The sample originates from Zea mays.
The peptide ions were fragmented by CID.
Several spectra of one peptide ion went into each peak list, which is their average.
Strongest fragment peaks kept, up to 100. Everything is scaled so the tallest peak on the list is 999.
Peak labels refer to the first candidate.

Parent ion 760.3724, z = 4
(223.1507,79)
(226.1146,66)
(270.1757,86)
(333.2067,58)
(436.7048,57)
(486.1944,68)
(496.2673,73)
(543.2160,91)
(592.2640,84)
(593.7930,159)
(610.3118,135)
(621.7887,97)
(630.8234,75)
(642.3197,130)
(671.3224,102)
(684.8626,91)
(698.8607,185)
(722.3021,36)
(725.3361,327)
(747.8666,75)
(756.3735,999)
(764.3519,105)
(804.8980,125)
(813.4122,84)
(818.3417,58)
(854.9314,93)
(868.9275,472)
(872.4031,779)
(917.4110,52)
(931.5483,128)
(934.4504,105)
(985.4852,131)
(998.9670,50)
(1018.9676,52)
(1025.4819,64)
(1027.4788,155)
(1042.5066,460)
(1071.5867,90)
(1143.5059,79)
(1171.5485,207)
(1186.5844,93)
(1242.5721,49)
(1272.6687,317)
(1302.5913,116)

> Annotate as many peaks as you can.
226.1146 [int. PQ]; 270.1757 [b3]; 333.2067 [y3]; 436.7048 [y7^2]; 486.1944 [int. PQME]; 496.2673 [y4]; 543.2160 [int. PQMEG]; 593.7930 [b12^2]; 610.3118 [y5]; 642.3197 [b13^2]; 698.8607 [b14^2]; 725.3361 [y6]; 747.8666 [b15-NH3^2]; 756.3735 [b15^2]; 764.3519 [y13^2]; 804.8980 [b16^2]; 868.9275 [b17^2]; 872.4031 [y7]; 934.4504 [b18^2]; 985.4852 [y8]; 998.9670 [b19^2]; 1018.9676 [b20-NH3^2]; 1025.4819 [y9-NH3]; 1027.4788 [b20^2]; 1042.5066 [y9]; 1171.5485 [y10]; 1186.5844 [b12]; 1302.5913 [y11]

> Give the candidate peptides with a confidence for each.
{"GLVVGLNHHSGDPIDPQMEGIFDNYSVK": "firm, 99%"}

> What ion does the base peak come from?
It is b15^2 at m/z 756.3735: the first 15 residues (GLVVGLNHHSGDPID), charge 2+.

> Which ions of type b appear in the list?
b3, b12, b13, b14, b15, b16, b17, b18, b19 and b20.

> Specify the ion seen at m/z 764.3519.
m/z 764.3519 = y13^2; the last 13 residues (PQMEGIFDNYSVK), charge 2+.

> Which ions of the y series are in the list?
y3, y4, y5, y6, y7, y8, y9, y10, y11 and y13.